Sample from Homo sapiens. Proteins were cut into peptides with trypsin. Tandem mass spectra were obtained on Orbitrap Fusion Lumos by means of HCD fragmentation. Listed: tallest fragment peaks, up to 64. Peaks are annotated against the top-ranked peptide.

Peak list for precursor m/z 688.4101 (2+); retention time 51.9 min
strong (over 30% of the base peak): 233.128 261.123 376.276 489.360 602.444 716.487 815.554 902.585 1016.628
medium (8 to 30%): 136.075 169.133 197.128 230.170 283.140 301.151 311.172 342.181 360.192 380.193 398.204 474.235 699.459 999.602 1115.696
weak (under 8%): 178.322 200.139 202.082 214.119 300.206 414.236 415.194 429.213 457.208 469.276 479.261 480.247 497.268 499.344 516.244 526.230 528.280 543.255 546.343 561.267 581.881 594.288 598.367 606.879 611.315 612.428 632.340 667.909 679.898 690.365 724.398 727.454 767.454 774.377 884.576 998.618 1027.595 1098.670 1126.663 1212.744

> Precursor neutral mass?
Neutral mass: 1374.806 Da; formula: (m/z − 1.00728) × 2.

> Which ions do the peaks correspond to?
376.276 → y(1)
489.360 → y(2)
602.444 → y(3)
716.487 → y(4)
815.554 → y(5)
902.585 → y(6)
1016.628 → y(7)
1115.696 → y(8)
1212.744 → y(9)
606.879 → y(9)++
261.123 → b(2)
360.192 → b(3)
474.235 → b(4)
561.267 → b(5)
774.377 → b(7)
699.459 → y(4)-NH3
884.576 → y(6)-H2O
998.618 → y(7)-H2O
999.602 → y(7)-NH3
1098.670 → y(8)-NH3
598.367 → y(9)-NH3++
342.181 → b(3)-H2O
457.208 → b(4)-NH3
543.255 → b(5)-H2O
233.128 → a(2)
679.898 → prec-NH3++
169.133 → internal-PV-CO
197.128 → internal-PV
202.082 → internal-NS
214.119 → internal-VN
283.140 → internal-VNS-H2O
301.151 → internal-VNS
311.172 → internal-PVN
398.204 → internal-PVNS
414.236 → internal-SVNI
415.194 → internal-NSVN
497.268 → internal-PVNSV
611.315 → internal-PVNSVN
136.075 → Imm-Y
230.170 → cleaved tag

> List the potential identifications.
#1 YPVNSVNILK[TMT6plex]: confident, 99%

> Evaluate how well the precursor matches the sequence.
m/z (calc) = 688.4110; error = -1.3 ppm.

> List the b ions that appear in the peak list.
b2, b3, b4, b5 and b7.

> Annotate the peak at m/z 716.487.
The ion at m/z 716.487 is y(4), corresponding to the last 4 residues (NILK), charge 1+.

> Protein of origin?
T-complex protein 1 subunit alpha (TCP1, P17987), residues 190 to 199.